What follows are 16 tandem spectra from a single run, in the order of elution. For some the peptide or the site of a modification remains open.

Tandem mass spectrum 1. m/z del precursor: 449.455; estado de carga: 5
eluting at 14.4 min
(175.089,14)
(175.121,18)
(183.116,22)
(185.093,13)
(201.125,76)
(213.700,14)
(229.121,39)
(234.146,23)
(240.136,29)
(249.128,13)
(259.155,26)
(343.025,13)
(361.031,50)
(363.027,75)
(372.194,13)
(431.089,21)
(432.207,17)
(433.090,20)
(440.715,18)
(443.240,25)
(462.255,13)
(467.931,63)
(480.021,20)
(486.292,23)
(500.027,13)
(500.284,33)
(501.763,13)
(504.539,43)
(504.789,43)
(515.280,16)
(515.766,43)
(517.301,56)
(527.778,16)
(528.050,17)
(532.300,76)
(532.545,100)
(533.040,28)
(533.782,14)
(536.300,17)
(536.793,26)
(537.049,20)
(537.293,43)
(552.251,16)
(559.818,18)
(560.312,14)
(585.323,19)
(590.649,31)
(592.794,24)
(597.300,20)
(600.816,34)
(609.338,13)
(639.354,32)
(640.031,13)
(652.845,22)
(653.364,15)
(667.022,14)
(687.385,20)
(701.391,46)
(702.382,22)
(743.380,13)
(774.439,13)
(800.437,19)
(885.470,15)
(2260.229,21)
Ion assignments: {"201.125": "a2", "229.121": "b2", "234.146": "y2", "259.155": "y5++", "443.240": "y8-H2O++", "467.931": "y13+++", "500.284": "y5-NH3", "517.301": "y5", "559.818": "y10++", "585.323": "b5", "600.816": "y11-NH3++", "609.338": "y11++", "639.354": "y17+++", "652.845": "y12++", "701.391": "y13++", "774.439": "y7", "885.470": "y8-H2O"}
Best hit: VEVKEEKPSVSKEEKPSVSK (confidence 90%)

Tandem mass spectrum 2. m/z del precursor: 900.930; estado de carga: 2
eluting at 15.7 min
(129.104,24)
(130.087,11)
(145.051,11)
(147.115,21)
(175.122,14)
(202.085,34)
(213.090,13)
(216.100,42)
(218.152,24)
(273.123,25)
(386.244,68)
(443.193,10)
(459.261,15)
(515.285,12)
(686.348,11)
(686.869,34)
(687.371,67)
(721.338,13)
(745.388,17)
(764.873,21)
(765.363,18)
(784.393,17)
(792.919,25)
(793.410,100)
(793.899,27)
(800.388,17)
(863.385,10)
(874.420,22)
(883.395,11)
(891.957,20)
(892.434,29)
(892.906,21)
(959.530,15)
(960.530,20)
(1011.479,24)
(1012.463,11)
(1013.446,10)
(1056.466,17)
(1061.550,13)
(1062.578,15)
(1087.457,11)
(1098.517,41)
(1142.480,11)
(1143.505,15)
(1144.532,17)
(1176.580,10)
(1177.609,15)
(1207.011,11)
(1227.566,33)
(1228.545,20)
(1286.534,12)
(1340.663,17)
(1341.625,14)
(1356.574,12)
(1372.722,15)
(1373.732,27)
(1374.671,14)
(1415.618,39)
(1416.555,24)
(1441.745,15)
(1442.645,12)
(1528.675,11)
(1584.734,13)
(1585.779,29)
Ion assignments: {"129.104": "y1-H2O", "130.087": "y1-NH3", "147.115": "y1", "202.085": "b2", "218.152": "y2", "273.123": "b3", "386.244": "y4", "443.193": "b5-H2O", "515.285": "y5", "721.338": "y13++", "745.388": "y7", "764.873": "y14++", "800.388": "y15++", "874.420": "y8", "1011.479": "y9", "1056.466": "b10", "1098.517": "y10", "1227.566": "y11", "1286.534": "b12", "1340.663": "y12", "1415.618": "b13"}
Best hit: SNASTLESHETEEPAAK (confidence 99%)

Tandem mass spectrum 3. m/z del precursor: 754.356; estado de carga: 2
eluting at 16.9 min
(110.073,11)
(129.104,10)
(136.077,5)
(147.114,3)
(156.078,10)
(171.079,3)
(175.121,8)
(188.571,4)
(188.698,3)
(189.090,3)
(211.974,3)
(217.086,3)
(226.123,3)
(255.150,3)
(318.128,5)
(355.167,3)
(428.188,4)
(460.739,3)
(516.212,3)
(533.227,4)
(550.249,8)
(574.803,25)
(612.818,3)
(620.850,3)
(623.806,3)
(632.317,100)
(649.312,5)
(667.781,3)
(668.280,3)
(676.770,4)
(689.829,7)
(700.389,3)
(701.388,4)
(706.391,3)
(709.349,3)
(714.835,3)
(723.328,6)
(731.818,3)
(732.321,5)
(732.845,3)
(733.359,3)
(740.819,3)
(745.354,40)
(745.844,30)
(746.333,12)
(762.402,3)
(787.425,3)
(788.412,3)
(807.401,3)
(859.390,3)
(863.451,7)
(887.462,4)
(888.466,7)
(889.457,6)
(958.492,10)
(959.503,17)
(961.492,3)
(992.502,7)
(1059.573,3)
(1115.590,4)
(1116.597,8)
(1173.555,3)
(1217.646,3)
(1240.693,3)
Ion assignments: {"175.121": "y1", "217.086": "a2", "318.128": "y2-NH3", "516.212": "b4", "550.249": "y4", "574.803": "y9++", "623.806": "y10-NH3++", "632.317": "y10++", "649.312": "y5", "689.829": "y11++", "745.354": "parent-H2O++", "745.844": "parent-NH3++", "762.402": "y6", "859.390": "b7", "863.451": "y7", "992.502": "y8", "1173.555": "b10"}
Best hit: EDDRETLVSQC[+57.0215]R (confidence 99%)

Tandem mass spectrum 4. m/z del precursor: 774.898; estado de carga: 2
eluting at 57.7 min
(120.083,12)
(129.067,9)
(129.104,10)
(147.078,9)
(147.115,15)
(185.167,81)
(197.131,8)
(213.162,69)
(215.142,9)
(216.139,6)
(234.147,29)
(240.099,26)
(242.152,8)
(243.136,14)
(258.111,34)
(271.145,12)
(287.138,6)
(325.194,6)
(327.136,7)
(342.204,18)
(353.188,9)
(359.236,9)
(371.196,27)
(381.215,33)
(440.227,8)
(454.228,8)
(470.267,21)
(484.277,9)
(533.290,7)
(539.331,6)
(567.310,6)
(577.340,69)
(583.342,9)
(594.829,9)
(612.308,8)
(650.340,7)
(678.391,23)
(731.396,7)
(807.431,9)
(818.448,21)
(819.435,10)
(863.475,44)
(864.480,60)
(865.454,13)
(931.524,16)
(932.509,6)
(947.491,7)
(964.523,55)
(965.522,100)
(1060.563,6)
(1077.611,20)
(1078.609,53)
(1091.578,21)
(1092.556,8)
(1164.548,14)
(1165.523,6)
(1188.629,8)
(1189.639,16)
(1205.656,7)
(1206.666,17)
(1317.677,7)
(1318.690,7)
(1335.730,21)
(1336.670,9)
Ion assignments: {"327.136": "b3-H2O", "359.236": "y3", "731.396": "y7", "818.448": "y8", "931.524": "y9", "1318.690": "y12"}
Best hit: ETNLC[+57.0215]LSADVSLAR (confidence 75%); alternatively none of these (confidence 25%)
Probably mixed in: VLEQLTGQTPVFSK/2 at m/z 773.94, with y1 147.115, b2 213.162, y2 234.147, b3 342.204, y3 381.215, y5 577.340, y11 1205.656

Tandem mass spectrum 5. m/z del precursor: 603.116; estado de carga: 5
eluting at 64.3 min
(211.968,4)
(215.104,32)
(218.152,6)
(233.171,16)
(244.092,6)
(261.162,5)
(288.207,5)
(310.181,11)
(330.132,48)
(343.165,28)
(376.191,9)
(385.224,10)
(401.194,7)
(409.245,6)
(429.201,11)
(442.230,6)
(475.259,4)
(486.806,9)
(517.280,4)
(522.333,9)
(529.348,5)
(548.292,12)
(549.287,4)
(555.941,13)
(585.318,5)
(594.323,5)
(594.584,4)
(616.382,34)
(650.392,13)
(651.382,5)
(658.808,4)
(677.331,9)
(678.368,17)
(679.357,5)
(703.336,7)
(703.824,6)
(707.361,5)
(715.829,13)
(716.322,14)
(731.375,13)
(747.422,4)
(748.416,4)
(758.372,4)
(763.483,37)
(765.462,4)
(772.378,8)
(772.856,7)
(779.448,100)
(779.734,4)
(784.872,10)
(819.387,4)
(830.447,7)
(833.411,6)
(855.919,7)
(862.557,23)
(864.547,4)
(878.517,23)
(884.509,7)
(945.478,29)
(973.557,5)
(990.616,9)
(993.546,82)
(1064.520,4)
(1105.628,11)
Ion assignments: {"218.152": "y2", "385.224": "b3", "401.194": "b10+++", "548.292": "b4", "658.808": "b11++", "677.331": "b5", "678.368": "y12++", "707.361": "y19+++", "715.829": "b12++", "747.422": "y7", "772.378": "b13++", "884.509": "y8", "1064.520": "b9"}
Best hit: RLDYESQTAHDNLLTEQIHSLSIEAK (confidence 90%)

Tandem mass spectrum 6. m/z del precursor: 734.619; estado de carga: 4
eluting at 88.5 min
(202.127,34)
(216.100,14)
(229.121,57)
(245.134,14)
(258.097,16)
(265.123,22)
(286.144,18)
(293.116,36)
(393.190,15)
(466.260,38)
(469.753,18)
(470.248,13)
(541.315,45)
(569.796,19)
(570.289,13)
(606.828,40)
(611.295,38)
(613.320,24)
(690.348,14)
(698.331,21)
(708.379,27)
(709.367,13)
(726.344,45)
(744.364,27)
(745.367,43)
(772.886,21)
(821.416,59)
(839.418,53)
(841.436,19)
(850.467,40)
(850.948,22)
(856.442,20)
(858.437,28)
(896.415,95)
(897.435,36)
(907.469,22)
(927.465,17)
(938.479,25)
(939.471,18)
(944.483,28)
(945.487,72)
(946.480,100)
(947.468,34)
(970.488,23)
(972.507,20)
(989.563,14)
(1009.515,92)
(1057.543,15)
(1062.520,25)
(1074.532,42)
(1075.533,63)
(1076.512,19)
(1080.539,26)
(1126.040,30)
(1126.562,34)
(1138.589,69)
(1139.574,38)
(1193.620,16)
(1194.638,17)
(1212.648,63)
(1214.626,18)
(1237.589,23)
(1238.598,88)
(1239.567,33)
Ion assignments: {"216.100": "b3", "466.260": "y4", "569.796": "y10++", "613.320": "y5", "698.331": "y12++", "709.367": "y6-NH3", "841.436": "y7", "907.469": "y25+++", "939.471": "b19-NH3++", "970.488": "y8", "1126.040": "y20++", "1138.589": "y10"}
Best hit: GSALGDLAPSRPPSFSPC[+57.0215]PAEDLFPGHR (confidence 90%)
Probably mixed in: HNLITEMVALNPDFKPPADYKPPATR/4 at m/z 734.64, with y5 541.315, b7 839.418, b8 938.479, b9 1009.515, y11 1212.648

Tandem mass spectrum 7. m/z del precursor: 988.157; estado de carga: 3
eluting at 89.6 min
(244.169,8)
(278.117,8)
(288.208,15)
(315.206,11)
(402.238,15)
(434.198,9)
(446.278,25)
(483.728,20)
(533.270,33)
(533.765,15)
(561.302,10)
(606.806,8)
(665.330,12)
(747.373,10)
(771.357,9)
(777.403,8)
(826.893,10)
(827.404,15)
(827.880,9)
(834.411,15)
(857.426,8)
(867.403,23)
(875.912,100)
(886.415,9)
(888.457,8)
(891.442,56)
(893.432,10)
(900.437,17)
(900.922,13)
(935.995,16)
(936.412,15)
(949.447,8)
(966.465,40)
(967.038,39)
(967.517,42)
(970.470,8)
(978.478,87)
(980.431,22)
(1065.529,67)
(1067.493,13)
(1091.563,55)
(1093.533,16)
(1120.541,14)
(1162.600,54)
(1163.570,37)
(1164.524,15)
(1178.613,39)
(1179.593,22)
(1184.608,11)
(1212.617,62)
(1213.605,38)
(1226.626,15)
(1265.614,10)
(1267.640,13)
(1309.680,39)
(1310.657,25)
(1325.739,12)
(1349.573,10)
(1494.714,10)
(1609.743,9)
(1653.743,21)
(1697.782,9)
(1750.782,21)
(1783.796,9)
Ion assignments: {"315.206": "y3", "402.238": "y4", "533.270": "b10++", "606.806": "b11++", "777.403": "y7", "857.426": "b8", "867.403": "y15-NH3++", "875.912": "y15++", "888.457": "y8-NH3", "949.447": "y16++", "1065.529": "b10", "1184.608": "a11", "1212.617": "b11", "1267.640": "y11", "1653.743": "y14", "1750.782": "y15"}
Best hit: DKENTGVLHAFPPC[+57.0215]EFSQQFLDSPAK (confidence 90%); alternatively GHSHFVSDVVISSDGQFALSGSWDGTLR with an M+1 precursor (confidence 5%)
The evidence is split between these peptides.

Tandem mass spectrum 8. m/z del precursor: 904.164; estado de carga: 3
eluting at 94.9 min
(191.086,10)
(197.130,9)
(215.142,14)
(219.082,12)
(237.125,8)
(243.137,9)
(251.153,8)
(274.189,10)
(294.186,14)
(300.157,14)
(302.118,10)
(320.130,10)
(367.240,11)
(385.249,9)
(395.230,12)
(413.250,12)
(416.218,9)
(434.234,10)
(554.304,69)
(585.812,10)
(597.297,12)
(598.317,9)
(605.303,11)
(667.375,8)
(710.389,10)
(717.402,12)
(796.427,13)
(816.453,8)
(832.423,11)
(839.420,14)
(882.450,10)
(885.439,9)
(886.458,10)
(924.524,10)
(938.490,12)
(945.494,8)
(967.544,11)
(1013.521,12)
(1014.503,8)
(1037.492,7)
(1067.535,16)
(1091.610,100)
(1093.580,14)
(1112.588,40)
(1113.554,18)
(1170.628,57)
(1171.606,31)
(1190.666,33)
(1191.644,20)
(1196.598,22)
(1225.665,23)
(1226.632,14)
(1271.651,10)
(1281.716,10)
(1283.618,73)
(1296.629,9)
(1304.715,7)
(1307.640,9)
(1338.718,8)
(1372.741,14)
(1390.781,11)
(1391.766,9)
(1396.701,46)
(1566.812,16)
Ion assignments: {"274.189": "y2", "585.812": "y10++", "717.402": "y6", "816.453": "y7", "885.439": "b8", "945.494": "y8", "1013.521": "b10", "1112.588": "b11", "1170.628": "y10", "1225.665": "b12", "1271.651": "y11", "1338.718": "b13"}
Best hit: YLATAHIDGAVIITTPQEVSLQDVR (confidence 90%)

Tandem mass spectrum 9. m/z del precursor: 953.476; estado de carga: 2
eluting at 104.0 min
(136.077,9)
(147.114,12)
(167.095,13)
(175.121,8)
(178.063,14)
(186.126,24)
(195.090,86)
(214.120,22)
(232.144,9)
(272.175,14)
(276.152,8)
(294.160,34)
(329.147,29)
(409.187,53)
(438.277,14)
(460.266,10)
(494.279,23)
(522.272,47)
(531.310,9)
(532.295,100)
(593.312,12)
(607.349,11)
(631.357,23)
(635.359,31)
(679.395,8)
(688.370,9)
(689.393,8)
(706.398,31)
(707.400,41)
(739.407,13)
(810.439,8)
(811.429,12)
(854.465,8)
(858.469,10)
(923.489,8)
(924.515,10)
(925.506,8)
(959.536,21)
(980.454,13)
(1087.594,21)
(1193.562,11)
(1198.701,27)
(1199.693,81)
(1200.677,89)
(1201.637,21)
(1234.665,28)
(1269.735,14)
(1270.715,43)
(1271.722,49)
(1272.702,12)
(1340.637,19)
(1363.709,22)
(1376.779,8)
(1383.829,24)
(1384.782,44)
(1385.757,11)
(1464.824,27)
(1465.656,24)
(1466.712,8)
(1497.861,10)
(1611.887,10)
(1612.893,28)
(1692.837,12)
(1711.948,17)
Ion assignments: {"175.121": "y1", "232.144": "y2", "980.454": "y8", "1193.562": "y10", "1340.637": "y11"}
Best hit: FATFVFNVFDENKDGR (confidence 90%)
Probably mixed in: GHVDILAPTVQELAALEK/2 at m/z 952.54, with y1 147.114, b2 195.090, b3 294.160, b4 409.187, b5 522.272, b6 635.359, b7 706.398

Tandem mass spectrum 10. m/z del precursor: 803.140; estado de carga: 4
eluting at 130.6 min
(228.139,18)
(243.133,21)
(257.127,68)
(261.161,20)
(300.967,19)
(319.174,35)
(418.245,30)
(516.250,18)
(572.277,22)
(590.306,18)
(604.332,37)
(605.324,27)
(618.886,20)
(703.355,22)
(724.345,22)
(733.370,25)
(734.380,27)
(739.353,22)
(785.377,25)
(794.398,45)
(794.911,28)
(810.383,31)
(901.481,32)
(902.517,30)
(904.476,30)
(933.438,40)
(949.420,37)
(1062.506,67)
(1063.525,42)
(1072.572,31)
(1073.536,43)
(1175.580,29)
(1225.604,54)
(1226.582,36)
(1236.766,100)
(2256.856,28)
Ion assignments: {"319.174": "y3", "418.245": "y4", "604.332": "y5", "733.370": "y6", "933.438": "y8", "949.420": "b8", "1062.506": "b9", "1175.580": "y10", "1225.604": "b10"}
Best hit: KSDLFQDDLYPDTAGPEAALEAEEWVSGR (confidence 90%)

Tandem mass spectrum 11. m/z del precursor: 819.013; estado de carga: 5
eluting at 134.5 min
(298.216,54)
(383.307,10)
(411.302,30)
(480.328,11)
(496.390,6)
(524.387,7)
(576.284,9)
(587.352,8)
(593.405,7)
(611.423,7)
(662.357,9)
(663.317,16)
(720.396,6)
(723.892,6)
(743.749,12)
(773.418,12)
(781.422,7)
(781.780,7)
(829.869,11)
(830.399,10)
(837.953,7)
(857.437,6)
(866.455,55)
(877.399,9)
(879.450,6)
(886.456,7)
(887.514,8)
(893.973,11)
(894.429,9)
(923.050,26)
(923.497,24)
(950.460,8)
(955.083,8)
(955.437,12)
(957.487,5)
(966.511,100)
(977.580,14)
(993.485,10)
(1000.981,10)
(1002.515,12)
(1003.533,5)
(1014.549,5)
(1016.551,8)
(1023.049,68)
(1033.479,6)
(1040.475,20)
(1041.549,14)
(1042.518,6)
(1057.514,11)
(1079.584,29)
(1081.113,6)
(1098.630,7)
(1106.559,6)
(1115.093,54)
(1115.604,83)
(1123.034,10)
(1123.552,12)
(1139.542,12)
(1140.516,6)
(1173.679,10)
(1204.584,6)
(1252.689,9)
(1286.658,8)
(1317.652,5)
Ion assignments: {"662.357": "b7", "829.869": "y16++", "830.399": "y8", "950.460": "y18++", "955.083": "y26+++", "1000.981": "y19++", "1016.551": "b11", "1057.514": "y20++", "1115.604": "b12", "1123.034": "y21++"}
Best hit: ALSGGLYPVSAVLC[+57.0215]DDDIMLTIKPGEHGSTYGGNPLGC[+57.0215]R (confidence 90%)

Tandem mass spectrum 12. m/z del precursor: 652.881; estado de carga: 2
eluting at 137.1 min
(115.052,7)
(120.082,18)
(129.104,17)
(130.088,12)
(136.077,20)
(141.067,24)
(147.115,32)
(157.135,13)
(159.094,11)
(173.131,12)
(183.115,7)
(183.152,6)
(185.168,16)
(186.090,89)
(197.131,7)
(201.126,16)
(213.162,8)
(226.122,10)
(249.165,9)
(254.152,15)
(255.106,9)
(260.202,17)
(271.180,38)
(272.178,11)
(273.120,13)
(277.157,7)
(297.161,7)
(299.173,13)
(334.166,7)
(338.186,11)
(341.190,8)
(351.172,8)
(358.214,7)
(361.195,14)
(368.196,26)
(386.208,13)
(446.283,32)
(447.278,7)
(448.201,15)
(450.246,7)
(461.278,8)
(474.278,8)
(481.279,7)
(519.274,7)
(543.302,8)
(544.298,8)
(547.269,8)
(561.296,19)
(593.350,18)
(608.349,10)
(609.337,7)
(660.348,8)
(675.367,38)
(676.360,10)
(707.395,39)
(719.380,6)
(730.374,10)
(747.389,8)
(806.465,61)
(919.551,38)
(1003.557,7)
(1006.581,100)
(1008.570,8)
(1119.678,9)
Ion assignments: {"120.082": "imm(F)", "186.090": "b2", "271.180": "a3", "299.173": "b3", "358.214": "a4", "368.196": "b4-H2O", "386.208": "b4", "481.279": "b5-H2O", "806.465": "y8", "919.551": "y9", "1006.581": "y10", "1119.678": "y11"}
Best hit: QGLSIFSALAAAR (confidence 90%)

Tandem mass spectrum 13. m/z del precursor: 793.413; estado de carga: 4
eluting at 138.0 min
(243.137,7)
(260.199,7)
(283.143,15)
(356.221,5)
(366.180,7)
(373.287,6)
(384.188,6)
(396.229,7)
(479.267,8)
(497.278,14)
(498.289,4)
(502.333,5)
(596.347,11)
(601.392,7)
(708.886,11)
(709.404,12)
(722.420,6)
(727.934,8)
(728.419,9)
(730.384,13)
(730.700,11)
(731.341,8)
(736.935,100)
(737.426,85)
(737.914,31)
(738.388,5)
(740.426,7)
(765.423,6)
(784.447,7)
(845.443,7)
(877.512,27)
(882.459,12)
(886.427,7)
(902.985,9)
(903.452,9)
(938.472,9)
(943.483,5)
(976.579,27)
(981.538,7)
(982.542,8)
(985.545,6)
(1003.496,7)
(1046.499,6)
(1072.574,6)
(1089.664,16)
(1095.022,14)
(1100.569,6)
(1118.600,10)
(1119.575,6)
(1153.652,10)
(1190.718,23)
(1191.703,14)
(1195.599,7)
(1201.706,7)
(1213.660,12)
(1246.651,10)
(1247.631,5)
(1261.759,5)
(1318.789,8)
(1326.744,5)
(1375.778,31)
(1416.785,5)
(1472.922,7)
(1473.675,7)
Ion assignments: {"243.137": "b2", "356.221": "b3", "708.886": "y12++", "722.420": "y6", "740.426": "b7", "765.423": "y13++", "845.443": "y14++", "882.459": "y7", "938.472": "y16++", "981.538": "y8", "982.542": "b9", "1046.499": "y18++", "1095.022": "y19++", "1100.569": "y9-H2O", "1118.600": "y9", "1246.651": "y10"}
Best hit: EILVDLGLEPSEADC[+57.0215]IAVQHVC[+57.0215]TIVSFR (confidence 90%)
Probably mixed in: IPGGATLVFEVELLK/2 at m/z 793.48, with y2 260.199, y3 373.287, b5 396.229, b6 497.278, y7 877.512, y8 976.579, b10 985.545, y9 1089.664, y10 1190.718, b12 1213.660, y11 1261.759, b13 1326.744

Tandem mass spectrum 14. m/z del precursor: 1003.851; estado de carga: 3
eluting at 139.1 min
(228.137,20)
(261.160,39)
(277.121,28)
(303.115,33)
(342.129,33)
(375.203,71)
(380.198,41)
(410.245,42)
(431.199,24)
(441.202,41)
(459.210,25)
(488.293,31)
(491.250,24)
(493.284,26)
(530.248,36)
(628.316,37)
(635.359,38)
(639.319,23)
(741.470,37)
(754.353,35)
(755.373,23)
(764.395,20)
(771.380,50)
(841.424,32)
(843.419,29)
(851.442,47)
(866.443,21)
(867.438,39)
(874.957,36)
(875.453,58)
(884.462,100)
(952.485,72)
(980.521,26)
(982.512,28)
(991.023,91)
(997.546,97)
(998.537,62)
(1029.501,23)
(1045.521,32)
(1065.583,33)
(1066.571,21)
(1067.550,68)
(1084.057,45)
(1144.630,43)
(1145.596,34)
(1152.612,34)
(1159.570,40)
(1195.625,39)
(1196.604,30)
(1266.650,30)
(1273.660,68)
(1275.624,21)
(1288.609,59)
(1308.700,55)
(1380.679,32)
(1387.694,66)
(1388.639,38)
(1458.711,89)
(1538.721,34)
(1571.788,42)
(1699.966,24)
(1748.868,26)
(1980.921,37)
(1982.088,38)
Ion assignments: {"228.137": "b3", "303.115": "int. C[+57.0215]AA", "410.245": "int. PALQ", "441.202": "b5-H2O", "459.210": "b5", "491.250": "y4", "530.248": "b6", "628.316": "y5", "754.353": "b8-H2O", "841.424": "y8", "843.419": "b9", "982.512": "y19-NH3++", "991.023": "y19++", "1029.501": "b10", "1045.521": "y10", "1084.057": "y20++", "1159.570": "y11", "1288.609": "y12", "1387.694": "y13", "1458.711": "y14", "1571.788": "y15"}
Best hit: AGVC[+57.0215]AALEAWPALQIAVENGFGGVHSQEK (confidence 90%)

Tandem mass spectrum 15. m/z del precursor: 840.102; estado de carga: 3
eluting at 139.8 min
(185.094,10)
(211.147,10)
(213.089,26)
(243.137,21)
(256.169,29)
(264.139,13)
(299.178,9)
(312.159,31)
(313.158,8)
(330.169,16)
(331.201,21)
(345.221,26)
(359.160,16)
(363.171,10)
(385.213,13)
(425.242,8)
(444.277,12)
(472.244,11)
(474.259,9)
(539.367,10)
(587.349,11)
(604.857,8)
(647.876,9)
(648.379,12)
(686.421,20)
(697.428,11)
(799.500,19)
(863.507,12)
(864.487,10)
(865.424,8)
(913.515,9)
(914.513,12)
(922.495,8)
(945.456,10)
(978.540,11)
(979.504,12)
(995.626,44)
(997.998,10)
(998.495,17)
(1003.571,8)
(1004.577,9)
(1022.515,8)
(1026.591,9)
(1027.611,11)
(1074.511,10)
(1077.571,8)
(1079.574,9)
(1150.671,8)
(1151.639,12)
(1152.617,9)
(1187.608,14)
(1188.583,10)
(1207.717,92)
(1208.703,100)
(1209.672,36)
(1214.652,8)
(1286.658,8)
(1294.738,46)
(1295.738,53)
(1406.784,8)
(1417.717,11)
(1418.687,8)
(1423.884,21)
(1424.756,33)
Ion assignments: {"312.159": "b3", "865.424": "y7", "997.998": "y16++", "998.495": "b17-NH3++", "1077.571": "y9", "1286.658": "b11-H2O"}
Best hit: VPDVLFYDNIQHVIVMEDMLK (confidence 60%); alternatively none of these (confidence 40%)

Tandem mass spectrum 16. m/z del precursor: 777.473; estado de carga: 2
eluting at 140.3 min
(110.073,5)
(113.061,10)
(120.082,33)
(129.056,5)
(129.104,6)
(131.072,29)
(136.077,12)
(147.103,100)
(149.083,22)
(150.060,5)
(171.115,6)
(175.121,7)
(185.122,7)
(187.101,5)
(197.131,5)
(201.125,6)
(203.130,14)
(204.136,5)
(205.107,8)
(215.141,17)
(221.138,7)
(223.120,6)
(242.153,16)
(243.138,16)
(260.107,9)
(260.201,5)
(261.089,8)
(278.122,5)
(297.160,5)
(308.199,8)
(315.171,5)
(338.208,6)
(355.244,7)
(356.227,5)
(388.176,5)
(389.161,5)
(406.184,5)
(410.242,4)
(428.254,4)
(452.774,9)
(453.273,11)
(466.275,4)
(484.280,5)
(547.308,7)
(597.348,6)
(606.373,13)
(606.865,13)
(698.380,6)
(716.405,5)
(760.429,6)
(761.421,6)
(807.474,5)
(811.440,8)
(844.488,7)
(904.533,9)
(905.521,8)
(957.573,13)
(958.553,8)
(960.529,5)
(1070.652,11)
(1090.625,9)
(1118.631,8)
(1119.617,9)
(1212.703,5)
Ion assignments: {"129.104": "y1-H2O", "215.141": "a2", "243.138": "b2", "260.201": "y2", "338.208": "b3-H2O", "356.227": "b3", "466.275": "b4-H2O", "484.280": "b4", "716.405": "y6", "844.488": "y7", "957.573": "y8", "1070.652": "y9"}
Best hit: EILQIIQLDLDLK (confidence 90%)

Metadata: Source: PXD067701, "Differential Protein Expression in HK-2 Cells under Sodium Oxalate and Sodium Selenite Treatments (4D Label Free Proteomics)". Material from Homo sapiens was analysed. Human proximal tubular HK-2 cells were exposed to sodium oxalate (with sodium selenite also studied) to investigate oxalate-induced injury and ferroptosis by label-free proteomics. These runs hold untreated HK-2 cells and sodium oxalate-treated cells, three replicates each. The sample: strain: HK-2; material: cells. Proteins were proteolysed with trypsin. The mass spectrometer used was Q Exactive, with HCD as the fragmentation method.